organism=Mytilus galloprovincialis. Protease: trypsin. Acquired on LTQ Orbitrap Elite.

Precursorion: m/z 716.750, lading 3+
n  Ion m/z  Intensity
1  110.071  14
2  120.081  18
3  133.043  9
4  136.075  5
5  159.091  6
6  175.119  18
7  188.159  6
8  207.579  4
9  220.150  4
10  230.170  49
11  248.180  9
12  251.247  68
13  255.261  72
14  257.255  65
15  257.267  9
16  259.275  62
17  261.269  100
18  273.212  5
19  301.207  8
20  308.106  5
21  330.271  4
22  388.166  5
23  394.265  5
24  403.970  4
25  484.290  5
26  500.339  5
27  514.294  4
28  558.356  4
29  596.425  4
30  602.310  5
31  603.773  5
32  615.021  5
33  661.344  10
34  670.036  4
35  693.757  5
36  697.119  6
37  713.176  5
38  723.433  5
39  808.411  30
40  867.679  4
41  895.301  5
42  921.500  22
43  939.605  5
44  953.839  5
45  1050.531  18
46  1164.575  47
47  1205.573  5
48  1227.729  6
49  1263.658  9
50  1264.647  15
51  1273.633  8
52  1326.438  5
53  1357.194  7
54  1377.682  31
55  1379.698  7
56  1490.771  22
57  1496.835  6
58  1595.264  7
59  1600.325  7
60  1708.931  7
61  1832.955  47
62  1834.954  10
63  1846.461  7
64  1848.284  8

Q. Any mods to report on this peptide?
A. Yes. Mods: a TMT 6/10/11-plex tag on the N-terminus, a TMT 6/10/11-plex tag on K2 and carbamidomethylation on C10.

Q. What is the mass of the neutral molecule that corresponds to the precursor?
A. By the relation M = (m/z − 1.00728) × 3, M is 2147.228 Da.

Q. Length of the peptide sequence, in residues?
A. Its length is 14 residues.

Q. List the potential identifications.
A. (tmt)-AK(tmt)INVNEIFC(cam)NLVR (0.99)

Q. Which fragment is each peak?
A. 120.081 -> imm F; 133.043 -> imm C(cam); 175.119 -> y1; 230.170 -> intact tag; 273.212 -> a1; 301.207 -> b1; 388.166 -> internal-C(cam)NL; 484.290 -> y4-NH3; 661.344 -> y5; 808.411 -> y6; 921.500 -> y7; 1050.531 -> y8; 1164.575 -> y9; 1227.729 -> b7; 1263.658 -> y10; 1377.682 -> y11; 1490.771 -> y12